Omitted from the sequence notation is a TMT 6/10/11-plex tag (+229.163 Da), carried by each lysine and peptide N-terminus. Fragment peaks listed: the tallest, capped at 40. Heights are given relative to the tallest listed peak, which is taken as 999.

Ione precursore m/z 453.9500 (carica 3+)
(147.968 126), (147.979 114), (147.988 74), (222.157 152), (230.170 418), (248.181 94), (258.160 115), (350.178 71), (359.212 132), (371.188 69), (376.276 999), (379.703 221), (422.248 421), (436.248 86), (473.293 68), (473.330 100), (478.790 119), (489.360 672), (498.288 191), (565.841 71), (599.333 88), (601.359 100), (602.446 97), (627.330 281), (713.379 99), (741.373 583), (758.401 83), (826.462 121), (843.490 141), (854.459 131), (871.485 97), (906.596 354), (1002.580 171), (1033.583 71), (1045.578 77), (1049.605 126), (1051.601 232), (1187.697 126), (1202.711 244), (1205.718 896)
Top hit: ERENIIK 99%
Bond coverage: 5 of 6
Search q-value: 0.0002
Ion assignments: [(376.276, "y1"), (489.360, "y2"), (602.446, "y3"), (359.212, "b1"), (258.160, "b2++"), (758.401, "b4"), (379.703, "b4++"), (871.485, "b5"), (436.248, "b5++"), (498.288, "b2-NH3"), (627.330, "b3-NH3"), (741.373, "b4-NH3"), (371.188, "b4-NH3++"), (854.459, "b5-NH3"), (843.490, "a5"), (230.170, "intact tag")]

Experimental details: The sample derives from Canis lupus familiaris. Conditions of this sample: strain: MDCK-II. The proteins had been digested by trypsin. Analysis was carried out on Orbitrap Fusion Lumos.